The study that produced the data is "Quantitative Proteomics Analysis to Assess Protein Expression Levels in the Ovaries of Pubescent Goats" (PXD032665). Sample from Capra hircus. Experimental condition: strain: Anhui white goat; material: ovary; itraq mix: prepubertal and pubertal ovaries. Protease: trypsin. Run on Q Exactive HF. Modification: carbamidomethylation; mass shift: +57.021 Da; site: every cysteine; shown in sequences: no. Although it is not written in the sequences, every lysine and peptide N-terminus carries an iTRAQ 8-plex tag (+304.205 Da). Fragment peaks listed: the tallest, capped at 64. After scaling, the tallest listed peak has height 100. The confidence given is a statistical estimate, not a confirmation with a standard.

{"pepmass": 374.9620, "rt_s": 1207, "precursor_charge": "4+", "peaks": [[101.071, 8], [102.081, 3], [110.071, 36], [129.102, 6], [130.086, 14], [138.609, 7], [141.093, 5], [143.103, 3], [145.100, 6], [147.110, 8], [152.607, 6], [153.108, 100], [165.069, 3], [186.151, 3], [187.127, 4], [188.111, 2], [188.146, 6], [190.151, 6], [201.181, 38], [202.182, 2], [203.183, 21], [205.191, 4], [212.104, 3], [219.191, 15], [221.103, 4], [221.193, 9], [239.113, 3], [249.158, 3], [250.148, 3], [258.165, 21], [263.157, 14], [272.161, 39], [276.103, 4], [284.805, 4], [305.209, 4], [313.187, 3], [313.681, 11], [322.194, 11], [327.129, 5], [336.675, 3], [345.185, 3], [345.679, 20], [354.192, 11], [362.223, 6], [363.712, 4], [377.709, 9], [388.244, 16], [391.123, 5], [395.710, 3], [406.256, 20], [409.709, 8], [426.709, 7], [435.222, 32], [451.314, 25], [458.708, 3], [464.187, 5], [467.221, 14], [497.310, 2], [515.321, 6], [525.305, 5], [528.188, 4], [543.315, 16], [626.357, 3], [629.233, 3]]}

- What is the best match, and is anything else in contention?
  THM(ox)QDLK [high, 99%]

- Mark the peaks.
  b2++ 272.161
Imm-H 110.071
y1 451.314
b3++ 345.679
b1 406.256
b2 543.315
b5++ 467.221
b2-H2O++ 263.157
Imm-Q 101.071
b4++ 409.709
a2 515.321
b2-H2O 525.305
int. M(ox)QD 391.123
cleaved tag 305.209
b3-H2O++ 336.675
b5-NH3++ 458.708

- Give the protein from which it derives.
  Septin 4 (SEPTIN4, A0A8C2PDK7), residues 489 to 495 (shared; other genes: 3).

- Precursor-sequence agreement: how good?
  The m/z should be 374.9642 in theory, so the error is -6.0 ppm.

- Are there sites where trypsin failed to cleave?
  Zero.

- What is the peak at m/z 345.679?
  For m/z 345.679, the assignment is b3++: the first 3 residues (THM), charge 2+.